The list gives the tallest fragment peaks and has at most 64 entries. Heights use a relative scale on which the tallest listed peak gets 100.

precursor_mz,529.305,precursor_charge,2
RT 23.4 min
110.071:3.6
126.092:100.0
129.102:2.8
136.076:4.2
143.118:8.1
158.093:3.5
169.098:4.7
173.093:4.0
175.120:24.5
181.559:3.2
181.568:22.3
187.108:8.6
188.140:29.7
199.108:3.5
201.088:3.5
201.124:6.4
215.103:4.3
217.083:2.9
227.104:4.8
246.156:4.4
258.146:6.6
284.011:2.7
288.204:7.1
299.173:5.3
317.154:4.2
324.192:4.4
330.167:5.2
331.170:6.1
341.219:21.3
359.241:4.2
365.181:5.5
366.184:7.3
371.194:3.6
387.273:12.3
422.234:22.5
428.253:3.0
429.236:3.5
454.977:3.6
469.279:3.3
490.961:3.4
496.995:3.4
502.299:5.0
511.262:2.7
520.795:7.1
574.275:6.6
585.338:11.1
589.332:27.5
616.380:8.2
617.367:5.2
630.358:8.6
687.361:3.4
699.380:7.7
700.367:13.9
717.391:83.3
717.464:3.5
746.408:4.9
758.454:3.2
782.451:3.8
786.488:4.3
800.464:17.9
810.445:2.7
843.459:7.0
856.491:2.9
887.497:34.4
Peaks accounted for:
m/z 126.092: imm K(ac)-17
m/z 143.118: a1
m/z 158.093: y1-17
m/z 175.120: y1
m/z 288.204: y2
m/z 324.192: b2-17
m/z 341.219: b2
m/z 387.273: y3
m/z 469.279: b3
m/z 502.299: y4
m/z 520.795: parent-17(2+)
m/z 589.332: y5
m/z 699.380: y6-18
m/z 700.367: y6-17
m/z 717.391: y6
m/z 887.497: y7
Proposed peptides: {"K[Acetyl]K[Acetyl]QSDVLR": "strong"}
PTMs: acetylation on K1 and acetylation on K2; Calculated monoisotopic mass: 1056.5928 Da; Share of listed intensity explained: 55%; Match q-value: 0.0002; Neutral mass: 1056.595 Da

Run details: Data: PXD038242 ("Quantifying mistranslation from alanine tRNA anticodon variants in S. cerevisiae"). The sample was sourced from Saccharomyces cerevisiae. Conditions of this sample: material: cells; medium: medium lacking leucine and uracil. Digested with trypsin. Mass spectrometer: Orbitrap Eclipse. Fragmentation method: HCD.